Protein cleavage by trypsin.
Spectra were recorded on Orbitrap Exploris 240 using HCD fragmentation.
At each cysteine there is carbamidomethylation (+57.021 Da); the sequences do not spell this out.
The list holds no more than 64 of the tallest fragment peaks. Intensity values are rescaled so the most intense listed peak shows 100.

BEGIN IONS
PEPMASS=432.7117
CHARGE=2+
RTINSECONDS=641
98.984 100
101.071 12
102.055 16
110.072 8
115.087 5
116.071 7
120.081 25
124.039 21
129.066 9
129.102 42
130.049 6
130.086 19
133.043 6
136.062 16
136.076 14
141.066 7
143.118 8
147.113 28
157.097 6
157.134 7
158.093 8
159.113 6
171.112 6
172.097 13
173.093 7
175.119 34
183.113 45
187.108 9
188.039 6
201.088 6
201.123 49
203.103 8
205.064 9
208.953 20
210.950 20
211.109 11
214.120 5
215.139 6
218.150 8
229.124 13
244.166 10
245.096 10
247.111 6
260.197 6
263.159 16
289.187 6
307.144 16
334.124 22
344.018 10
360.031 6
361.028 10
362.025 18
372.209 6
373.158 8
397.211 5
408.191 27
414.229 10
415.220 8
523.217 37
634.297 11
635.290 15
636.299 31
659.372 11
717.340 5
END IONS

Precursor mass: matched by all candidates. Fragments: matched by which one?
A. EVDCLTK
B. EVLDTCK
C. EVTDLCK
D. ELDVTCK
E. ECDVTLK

Option B: EVLDTCK. How many b and y ions match? 2 for A, 5 for B, 3 for C, 3 for D and 2 for E.

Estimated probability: 0.99
Interpreted peaks:
mz,ion
102.055,a1
129.102,y1-18
130.086,y1-17
133.043,imm(C(cam))
147.113,y1
201.123,a2
211.109,b2-18
307.144,y2
408.191,y3
523.217,y4
636.299,y5